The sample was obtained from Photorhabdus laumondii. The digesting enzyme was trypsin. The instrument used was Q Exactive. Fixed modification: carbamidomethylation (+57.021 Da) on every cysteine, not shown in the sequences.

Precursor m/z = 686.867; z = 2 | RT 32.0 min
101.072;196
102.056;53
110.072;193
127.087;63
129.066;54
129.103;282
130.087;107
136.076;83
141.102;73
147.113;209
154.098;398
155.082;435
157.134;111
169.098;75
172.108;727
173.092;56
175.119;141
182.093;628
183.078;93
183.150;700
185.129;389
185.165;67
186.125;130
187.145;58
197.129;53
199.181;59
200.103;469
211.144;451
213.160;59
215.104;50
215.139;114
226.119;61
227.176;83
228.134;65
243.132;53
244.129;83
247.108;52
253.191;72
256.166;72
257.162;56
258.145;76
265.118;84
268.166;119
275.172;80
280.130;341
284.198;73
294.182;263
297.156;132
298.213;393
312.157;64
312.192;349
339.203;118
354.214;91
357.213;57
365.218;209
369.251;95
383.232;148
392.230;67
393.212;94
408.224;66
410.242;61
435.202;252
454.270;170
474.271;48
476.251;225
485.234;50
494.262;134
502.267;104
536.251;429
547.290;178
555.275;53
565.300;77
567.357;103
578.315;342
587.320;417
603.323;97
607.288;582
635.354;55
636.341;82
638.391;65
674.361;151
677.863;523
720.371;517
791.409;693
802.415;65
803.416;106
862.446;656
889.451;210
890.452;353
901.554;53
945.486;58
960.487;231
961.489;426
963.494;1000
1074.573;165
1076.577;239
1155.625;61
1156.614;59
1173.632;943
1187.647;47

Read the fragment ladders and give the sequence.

Since the precursor at m/z 686.867 has charge 2+, its neutral mass is 1371.719 Da.

y series, read from the C-terminus, beginning at water plus a proton (19.018):
y1 147.113: +128.095 = K
y2 275.172: +128.059 = Q
y3 435.202: +160.030 = C(+57.02)
y4 536.251: +101.049 = T
y5 607.288: +71.037 = A
y6 720.371: +113.083 = L/I
y7 791.409: +71.038 = A
y8 862.446: +71.037 = A
y9 963.494: +101.048 = T
y10 1076.577: +113.083 = L/I
y11 1173.632: +97.055 = P
Whole peptide (MH+) minus the last y ion: 199.09 = a gap that could be A + Q

The b series is read from the N-terminus and starts from a proton (1.007):
b2 200.103: +199.096 = a gap that could be A + Q
b3 297.156: +97.053 = P
b4 410.242: +113.086 = L/I

The steps fix <gap 199.096>PLTAALATCQK, where a mass stands for residues that they leave open. L = Leu or Ile.

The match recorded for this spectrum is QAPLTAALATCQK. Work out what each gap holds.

199.096: QA, 199.096 by calculation
The peptide's calculated mass is 1371.718 Da.

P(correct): 99%
Peak labels: 147.113 (y1); 275.172 (y2); 435.202 (y3); 536.251 (y4); 607.288 (y5); 720.371 (y6); 791.409 (y7); 862.446 (y8); 963.494 (y9); 1076.577 (y10); 1173.632 (y11); 587.320 (y11²⁺); 200.103 (b2); 297.156 (b3); 410.242 (b4); 129.103 (y1-H2O); 130.087 (y1-NH3); 257.162 (y2-H2O); 258.145 (y2-NH3); 945.486 (y9-H2O); 1155.625 (y11-H2O); 1156.614 (y11-NH3); 578.315 (y11-H2O²⁺); 182.093 (b2-H2O); 183.078 (b2-NH3); 280.130 (b3-NH3); 392.230 (b4-H2O); 393.212 (b4-NH3); 494.262 (b5-NH3); 565.300 (b6-NH3); 635.354 (b7-H2O); 636.341 (b7-NH3); 101.072 (a1); 172.108 (a2); 677.863 (parent-H2O²⁺); 141.102 (internal-AP-CO); 155.082 (internal-TA-H2O); 169.098 (internal-AP); 173.092 (internal-TA); 183.150 (internal-PL-CO); 187.145 (internal-LT-CO); 197.129 (internal-LT-H2O); 211.144 (internal-PL); 215.139 (internal-LT); 226.119 (internal-TAA-H2O); 244.129 (internal-TAA); 256.166 (internal-AAL); 294.182 (internal-PLT-H2O); 312.192 (internal-PLT); 357.213 (internal-LTAA); 383.232 (internal-APLT); 454.270 (internal-PLTAA); 567.357 (internal-PLTAAL)
Another precursor seems to contribute: LALLASQATAQQR [z=2] - 175.119 (y1); 185.129 (b2); 298.213 (b3); 502.267 (y4); 603.323 (y5); 674.361 (y6); 802.415 (y7); 889.451 (y8); 960.487 (y9)